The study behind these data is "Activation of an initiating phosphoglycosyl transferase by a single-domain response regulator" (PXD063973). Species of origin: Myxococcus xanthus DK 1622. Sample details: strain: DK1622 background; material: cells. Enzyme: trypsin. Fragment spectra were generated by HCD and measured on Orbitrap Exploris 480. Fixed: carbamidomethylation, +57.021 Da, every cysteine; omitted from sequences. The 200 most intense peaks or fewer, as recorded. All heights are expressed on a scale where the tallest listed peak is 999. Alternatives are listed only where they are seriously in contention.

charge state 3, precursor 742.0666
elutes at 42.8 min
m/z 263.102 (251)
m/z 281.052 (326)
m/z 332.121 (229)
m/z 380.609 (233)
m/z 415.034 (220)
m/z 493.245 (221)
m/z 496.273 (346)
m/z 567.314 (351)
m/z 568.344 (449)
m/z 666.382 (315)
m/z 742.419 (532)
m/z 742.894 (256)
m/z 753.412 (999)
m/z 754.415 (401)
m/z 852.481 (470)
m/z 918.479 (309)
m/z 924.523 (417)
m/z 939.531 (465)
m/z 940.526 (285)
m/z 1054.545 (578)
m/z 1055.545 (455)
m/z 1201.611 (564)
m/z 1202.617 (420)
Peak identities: y(4) at 496.27; y(5) +A at 567.31; y(6) +V at 666.38; y(7) +S at 753.41; y(8) +V at 852.48; y(9) +S at 939.53; y(10) +D at 1054.55; y(11) +F at 1201.61; b(5) at 568.34; b(9) at 924.52; int FD at 263.10; y(7) 13C at 754.42; y(9) 13C at 940.53; y(10) 13C at 1055.55; y(11) 13C at 1202.62
Rank 1: LLQNVAVDAVFDSVSVATTFK
Match confidence: near certain, 99%
PTMs: none | Formula: C101H162N24O32 | Calculated mass: 2223.1787 Da | Intensity explained: 74% | Cleavages seen: 10 of 20 | Protein: FeS assembly protein SufB (sufB, Q1DD60) | Protein positions: 119-139 | Protein's organism: Myxococcus xanthus | Measured neutral mass: 2223.178 Da